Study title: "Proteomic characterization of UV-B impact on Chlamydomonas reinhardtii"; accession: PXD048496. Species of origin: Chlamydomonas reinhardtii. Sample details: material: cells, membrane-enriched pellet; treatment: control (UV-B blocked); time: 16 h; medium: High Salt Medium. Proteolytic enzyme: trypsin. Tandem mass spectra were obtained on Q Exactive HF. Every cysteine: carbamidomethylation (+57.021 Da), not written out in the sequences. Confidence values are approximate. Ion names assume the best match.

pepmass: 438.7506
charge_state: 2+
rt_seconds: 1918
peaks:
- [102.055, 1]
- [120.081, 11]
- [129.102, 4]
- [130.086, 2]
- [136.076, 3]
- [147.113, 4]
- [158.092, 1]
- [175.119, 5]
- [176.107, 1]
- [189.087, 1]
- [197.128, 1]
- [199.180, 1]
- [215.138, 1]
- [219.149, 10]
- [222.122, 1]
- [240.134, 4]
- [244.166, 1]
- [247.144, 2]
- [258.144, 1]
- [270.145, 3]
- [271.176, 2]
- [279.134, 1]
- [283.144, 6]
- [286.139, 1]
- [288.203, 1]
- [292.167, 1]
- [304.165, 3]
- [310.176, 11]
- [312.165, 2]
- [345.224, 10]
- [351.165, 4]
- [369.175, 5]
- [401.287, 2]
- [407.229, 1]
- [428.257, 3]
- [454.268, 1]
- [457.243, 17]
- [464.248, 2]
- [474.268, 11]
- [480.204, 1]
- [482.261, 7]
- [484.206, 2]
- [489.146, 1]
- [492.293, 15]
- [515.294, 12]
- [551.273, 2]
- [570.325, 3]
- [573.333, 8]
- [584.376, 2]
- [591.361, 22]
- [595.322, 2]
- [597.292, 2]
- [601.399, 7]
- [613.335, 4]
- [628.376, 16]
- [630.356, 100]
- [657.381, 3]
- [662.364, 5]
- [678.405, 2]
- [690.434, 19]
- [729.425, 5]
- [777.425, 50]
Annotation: imm(E) 102.055, imm(F) 120.081, y1-NH3+ 158.092, y1+ 175.119, a2+ 219.149, b2+ 247.144, y2-NH3+ 271.176, internal GVE 286.139, y2+ 288.203, b3+ 304.165, y3+ 345.224, y4-NH3+ 457.243, y4+ 474.268, y5+ 573.333, y6-NH3+ 613.335, y6+ 630.356, y7+ 777.425
Hits:
  VFGVEGLR - 0.99
PTMs: none
Molecular formula: C40H65N11O11
Calculated mass: 875.4865 Da
Bond coverage: 7 of 7
Order not fixed by the main ion series: none